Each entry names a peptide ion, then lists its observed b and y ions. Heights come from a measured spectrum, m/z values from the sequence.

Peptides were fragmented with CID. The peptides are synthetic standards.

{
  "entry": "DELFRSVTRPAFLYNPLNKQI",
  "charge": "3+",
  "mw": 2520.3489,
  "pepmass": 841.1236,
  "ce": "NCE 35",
  "mz": [245.077, 260.160, 308.195, 331.169, 358.161, 388.255, 424.219, 495.274, 502.298, 505.229, 552.793, 601.320, 615.382, 625.351, 636.838, 661.330, 709.396, 710.373, 712.435, 748.362, 766.915, 787.446, 826.478, 848.446, 887.504, 905.468, 931.020, 948.479, 953.994, 989.541, 1009.071, 1010.536, 1067.558, 1082.605, 1102.625, 1104.580, 1131.605, 1195.634, 1203.668, 1249.694, 1320.731, 1417.784, 1419.738, 1532.822],
  "abundance": [1, 2, 1, 1, 2, 3, 1, 1, 3, 1, 3, 2, 2, 2, 4, 3, 10, 25, 9, 7, 20, 11, 11, 8, 2, 68, 3, 2, 3, 3, 1, 56, 67, 16, 2, 1, 100, 1, 1, 1, 2, 1, 1, 1],
  "ion": ["b2", "y2", "y5^2", "b5^2", "b3", "y3", "b7^2", "y8^2", "y4", "b4", "b9^2", "b10^2", "y5", "y10^2", "b11^2", "b5", "y12^2", "b12^2", "y6", "b6", "b13^2", "y13^2", "y7", "b14^2", "y15^2", "b15^2", "y16^2", "b8", "b16^2", "y8", "y17^2", "b17^2", "b18^2", "y18^2", "y9", "b9", "b19^2", "b20^2", "y20^2", "y10", "y11", "y12", "b12", "b13"]
}

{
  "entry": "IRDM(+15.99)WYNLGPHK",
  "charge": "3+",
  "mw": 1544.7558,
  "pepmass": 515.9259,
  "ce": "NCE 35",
  "mz": [147.113, 191.116, 193.113, 219.627, 270.192, 276.169, 284.172, 333.190, 359.671, 381.224, 385.219, 414.722, 438.246, 441.202, 498.224, 532.255, 551.330, 554.766, 581.279, 631.803, 638.793, 665.373, 700.332, 716.843, 718.334, 828.436, 881.397, 995.440, 1014.516, 1108.524, 1165.546],
  "abundance": [3, 1, 1, 4, 10, 10, 5, 10, 11, 19, 16, 9, 88, 34, 100, 20, 52, 39, 13, 5, 7, 97, 74, 16, 53, 10, 18, 16, 1, 2, 1],
  "ion": ["y1", "y3^2", "b3^2", "y4^2", "b2", "y5^2", "y2", "y6^2", "b5^2", "y3", "b3", "y7^2", "y4", "b6^2", "b7^2", "b4", "y5", "b8^2", "y9^2", "b10^2", "y10^2", "y6", "b11^2", "y11^2", "b5", "y7", "b6", "b7", "y8", "b8", "b9"]
}

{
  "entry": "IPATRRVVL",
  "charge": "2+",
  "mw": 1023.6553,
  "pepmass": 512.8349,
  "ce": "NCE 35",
  "mz": [211.144, 231.170, 270.169, 282.181, 321.724, 330.239, 348.219, 372.248, 397.753, 407.767, 447.288, 456.293, 486.340, 539.330, 642.441, 695.431, 743.489, 794.500, 814.526, 893.568, 911.578],
  "abundance": [1, 1, 1, 1, 1, 1, 6, 1, 7, 3, 13, 100, 3, 1, 1, 1, 1, 1, 1, 1, 1],
  "ion": ["b2", "y2", "b5^2", "b3", "y5^2", "y3", "b6^2", "y6^2", "b7^2", "y7^2", "b8^2", "y8^2", "y4", "b5", "y5", "b6", "y6", "b7", "y7", "b8", "y8"]
}

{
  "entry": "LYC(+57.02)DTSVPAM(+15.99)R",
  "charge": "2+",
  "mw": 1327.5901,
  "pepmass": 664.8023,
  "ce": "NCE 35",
  "mz": [277.155, 295.160, 322.154, 389.200, 393.191, 437.185, 490.244, 526.729, 552.212, 589.313, 608.260, 653.260, 676.345, 740.292, 777.392, 839.360, 892.419, 936.413, 1007.450, 1052.450, 1154.486],
  "abundance": [3, 1, 1, 1, 1, 2, 100, 5, 4, 11, 6, 14, 14, 4, 5, 23, 3, 1, 1, 10, 1],
  "ion": ["b2", "y5^2", "y2", "y7^2", "y3", "b3", "y4", "y9^2", "b4", "y5", "y10^2", "b5", "y6", "b6", "y7", "b7", "y8", "b8", "b9", "y9", "b10"]
}

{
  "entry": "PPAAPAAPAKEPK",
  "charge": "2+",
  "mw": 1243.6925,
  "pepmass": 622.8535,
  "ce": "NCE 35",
  "mz": [195.113, 244.166, 266.150, 337.187, 370.719, 373.208, 406.237, 434.240, 436.753, 454.764, 490.282, 501.274, 501.303, 505.277, 525.801, 549.801, 572.340, 574.327, 576.314, 669.393, 673.367, 740.430, 744.404, 811.467, 872.499, 908.520, 979.557, 1001.541, 1050.594, 1098.594, 1147.647],
  "abundance": [4, 45, 14, 37, 1, 6, 1, 2, 2, 9, 7, 22, 22, 6, 6, 17, 1, 76, 27, 19, 1, 6, 13, 5, 28, 80, 10, 100, 12, 2, 5],
  "ion": ["b2", "y2", "b3", "b4", "y7^2", "y3", "y8^2", "b5", "b10^2", "y9^2", "y10^2", "b11^2", "y4", "b6", "y11^2", "b12^2", "y5", "y12^2", "b7", "y6", "b8", "y7", "b9", "y8", "b10", "y9", "y10", "b11", "y11", "b12", "y12"]
}